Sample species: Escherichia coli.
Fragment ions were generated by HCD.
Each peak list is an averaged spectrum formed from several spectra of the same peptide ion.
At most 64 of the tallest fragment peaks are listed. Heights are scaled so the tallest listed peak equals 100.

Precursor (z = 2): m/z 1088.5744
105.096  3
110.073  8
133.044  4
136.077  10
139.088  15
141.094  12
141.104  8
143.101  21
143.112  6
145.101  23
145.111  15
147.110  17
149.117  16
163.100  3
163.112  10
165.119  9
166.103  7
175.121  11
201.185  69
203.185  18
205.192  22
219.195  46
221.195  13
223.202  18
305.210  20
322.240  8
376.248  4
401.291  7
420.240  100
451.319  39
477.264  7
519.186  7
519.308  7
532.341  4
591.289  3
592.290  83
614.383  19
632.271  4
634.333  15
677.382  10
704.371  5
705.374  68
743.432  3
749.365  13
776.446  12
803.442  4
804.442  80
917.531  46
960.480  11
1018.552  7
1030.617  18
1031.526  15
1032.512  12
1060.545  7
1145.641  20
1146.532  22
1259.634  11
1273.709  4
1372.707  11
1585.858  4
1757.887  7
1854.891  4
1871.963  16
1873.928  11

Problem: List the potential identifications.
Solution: [+304.2054]-DGDLVLIDAGC[+57.0215]EYK[+304.2054], 99%

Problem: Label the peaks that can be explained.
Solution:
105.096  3 ?
110.073  8 ?
133.044  4 C(cam) immonium
136.077  10 Y immonium
139.088  15 ?
141.094  12 ?
141.104  8 ?
143.101  21 ?
143.112  6 ?
145.101  23 ?
145.111  15 ?
147.110  17 ?
149.117  16 ?
163.100  3 ?
163.112  10 ?
165.119  9 ?
166.103  7 ?
175.121  11 ?
201.185  69 ?
203.185  18 ?
205.192  22 ?
219.195  46 ?
221.195  13 ?
223.202  18 ?
305.210  20 tag ion
322.240  8 ?
376.248  4 ?
401.291  7 ?
420.240  100 b1
451.319  39 y1
477.264  7 b2
519.186  7 ?
519.308  7 ?
532.341  4 ?
591.289  3 ?
592.290  83 b3
614.383  19 y2
632.271  4 ?
634.333  15 ?
677.382  10 a4
704.371  5 ?
705.374  68 b4
743.432  3 y3
749.365  13 ?
776.446  12 a5
803.442  4 ?
804.442  80 b5
917.531  46 b6
960.480  11 y5
1018.552  7 ?
1030.617  18 b7
1031.526  15 y6
1032.512  12 ?
1060.545  7 ?
1145.641  20 b8
1146.532  22 y7
1259.634  11 y8
1273.709  4 b10
1372.707  11 y9
1585.858  4 ?
1757.887  7 ?
1854.891  4 ?
1871.963  16 ?
1873.928  11 ?

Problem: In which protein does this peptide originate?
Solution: Xaa-Pro aminopeptidase (pepP, P15034), residues 254 to 267.